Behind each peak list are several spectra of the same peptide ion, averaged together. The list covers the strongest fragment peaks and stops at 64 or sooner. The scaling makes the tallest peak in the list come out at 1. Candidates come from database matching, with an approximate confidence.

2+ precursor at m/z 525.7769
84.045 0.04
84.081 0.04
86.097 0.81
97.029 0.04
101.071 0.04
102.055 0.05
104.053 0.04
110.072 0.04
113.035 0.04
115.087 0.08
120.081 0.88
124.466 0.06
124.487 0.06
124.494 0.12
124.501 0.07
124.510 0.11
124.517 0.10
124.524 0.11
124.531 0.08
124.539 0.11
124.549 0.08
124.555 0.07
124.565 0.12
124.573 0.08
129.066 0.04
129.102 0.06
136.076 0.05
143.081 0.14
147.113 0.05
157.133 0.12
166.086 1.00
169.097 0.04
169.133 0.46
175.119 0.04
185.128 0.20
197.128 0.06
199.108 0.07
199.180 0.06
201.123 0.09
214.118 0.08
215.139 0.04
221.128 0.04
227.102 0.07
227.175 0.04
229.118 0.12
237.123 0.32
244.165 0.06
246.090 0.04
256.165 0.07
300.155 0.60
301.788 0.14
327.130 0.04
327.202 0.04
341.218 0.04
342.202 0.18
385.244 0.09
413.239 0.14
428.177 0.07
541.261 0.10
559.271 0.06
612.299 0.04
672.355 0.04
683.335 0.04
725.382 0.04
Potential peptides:
  AGSETIIAAAF (99%)
Mods: none; Molecular formula: C47H75N11O16; Share of listed intensity explained: 54%; Bonds covered: 5 of 10; Protein: Enterobactin synthase component F (entF, P11454); Position in protein: 974-984; Species: Escherichia coli
Peak annotations:
m/z 166.086: y1 +F
m/z 237.123: y2 +A
m/z 129.066: b2 +AG
m/z 559.271: b6
m/z 672.355: b7 +I
m/z 327.130: b4-H2O
m/z 428.177: b5-H2O
m/z 541.261: b6-H2O
m/z 725.382: b8-H2O
m/z 101.071: a2
m/z 115.087: int(AA-CO)
m/z 143.081: int(AA)
m/z 157.133: int(IA-CO)
m/z 185.128: int(IA)
m/z 197.128: int(TI-H2O)
m/z 199.180: int(II-CO)
m/z 214.118: int(AAA)
m/z 215.139: int(TI)
m/z 227.175: int(II)
m/z 256.165: int(IAA)
m/z 327.202: int(IAAA)
m/z 84.045: imm. E-H2O
m/z 86.097: imm. L/I
m/z 102.055: imm. E
m/z 120.081: imm. F

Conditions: Sample organism: Escherichia coli. Fragmentation was done with HCD.